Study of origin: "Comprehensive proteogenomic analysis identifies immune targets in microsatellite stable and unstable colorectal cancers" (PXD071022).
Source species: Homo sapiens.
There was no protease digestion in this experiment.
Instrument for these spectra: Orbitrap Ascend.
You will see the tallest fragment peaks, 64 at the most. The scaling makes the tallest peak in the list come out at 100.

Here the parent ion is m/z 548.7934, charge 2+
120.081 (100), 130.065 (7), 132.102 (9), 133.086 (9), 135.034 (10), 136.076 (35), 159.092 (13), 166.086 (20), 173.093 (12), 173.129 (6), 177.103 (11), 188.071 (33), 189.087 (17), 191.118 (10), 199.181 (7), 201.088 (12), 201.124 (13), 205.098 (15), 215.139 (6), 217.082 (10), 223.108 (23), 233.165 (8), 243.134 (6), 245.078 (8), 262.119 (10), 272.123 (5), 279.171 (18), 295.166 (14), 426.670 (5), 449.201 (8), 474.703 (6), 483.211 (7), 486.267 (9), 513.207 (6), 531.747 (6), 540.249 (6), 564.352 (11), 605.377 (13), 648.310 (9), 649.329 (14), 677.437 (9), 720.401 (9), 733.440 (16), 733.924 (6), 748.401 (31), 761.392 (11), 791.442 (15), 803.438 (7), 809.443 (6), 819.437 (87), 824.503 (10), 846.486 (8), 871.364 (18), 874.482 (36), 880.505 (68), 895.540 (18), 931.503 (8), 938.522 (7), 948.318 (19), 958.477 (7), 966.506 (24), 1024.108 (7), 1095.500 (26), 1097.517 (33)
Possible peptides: {"SEFQRLLGF": "99%"}
PTMs: none | Theoretical neutral mass: 1095.5713 Da | Precursor mass error: +0.9 ppm | Share of listed intensity explained: 34% | Backbone bonds with an ion: 7 of 8 | Organism: Homo sapiens | Stretches of unproven order: S1-E2
Fragment annotation: 120.08 immonium F, 880.51 y7, 874.48 b7, 223.11 y2, 166.09 y1, 189.09 a2, 733.44 y6, 205.10 y2-H2O, 605.38 y5, 761.39 b6, 217.08 b2, 648.31 b5, 846.49 a7, 931.50 b8